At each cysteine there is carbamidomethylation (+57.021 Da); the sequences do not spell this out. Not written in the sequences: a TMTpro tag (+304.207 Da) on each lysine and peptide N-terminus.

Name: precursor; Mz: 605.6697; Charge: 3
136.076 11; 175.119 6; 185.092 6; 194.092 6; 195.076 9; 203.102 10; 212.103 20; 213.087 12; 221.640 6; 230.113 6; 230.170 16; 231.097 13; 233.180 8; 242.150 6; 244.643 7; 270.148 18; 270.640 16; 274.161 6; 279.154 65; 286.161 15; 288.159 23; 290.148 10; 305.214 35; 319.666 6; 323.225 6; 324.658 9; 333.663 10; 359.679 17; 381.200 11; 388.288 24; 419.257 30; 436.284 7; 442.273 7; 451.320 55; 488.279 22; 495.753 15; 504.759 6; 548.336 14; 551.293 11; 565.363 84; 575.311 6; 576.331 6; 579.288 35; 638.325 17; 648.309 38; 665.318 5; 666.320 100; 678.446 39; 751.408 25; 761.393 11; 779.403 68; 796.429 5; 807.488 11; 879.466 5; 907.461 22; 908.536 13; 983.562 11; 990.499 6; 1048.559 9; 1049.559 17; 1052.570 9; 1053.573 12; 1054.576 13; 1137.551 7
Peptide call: NCSLQTELNK
Match confidence: 99%
Elemental formula: C64[13C]14H133N17[15N]4O25S
Calculated monoisotopic mass: 1813.9853 Da
Intensity explained: 60%
Bonds covered: 9 of 9
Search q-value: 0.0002
From protein: Centriolar coiled-coil protein of 110 kDa (CCP110, O43303)
Position in protein: 534-543
Protein's organism: Homo sapiens
Observed mass: 1813.987 Da
Peak identities:
666.320 b3
565.363 y2
779.403 b4
451.320 y1
678.446 y3
648.309 b3-H2O
305.214 whole tag
579.288 b2
419.257 b1
751.408 a4
907.461 b5
212.103 internal QT-H2O
638.325 a3
548.336 y2-NH3
231.097 internal TE
908.536 y5
213.087 internal TE-H2O
807.488 y4
761.393 b4-H2O
551.293 a2
203.102 internal TE-CO
1137.551 b7
242.150 internal LQ
990.499 b6-H2O
230.113 internal QT
879.466 a5

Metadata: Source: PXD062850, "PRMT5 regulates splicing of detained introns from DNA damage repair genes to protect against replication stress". The sample was sourced from Homo sapiens. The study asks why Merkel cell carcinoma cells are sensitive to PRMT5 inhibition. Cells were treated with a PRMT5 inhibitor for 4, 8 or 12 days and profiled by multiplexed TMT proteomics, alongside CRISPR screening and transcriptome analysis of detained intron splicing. Recorded for this sample: material: Merkel cell carcinoma cells. enzyme=trypsin. Run on Orbitrap Eclipse, fragmented with HCD.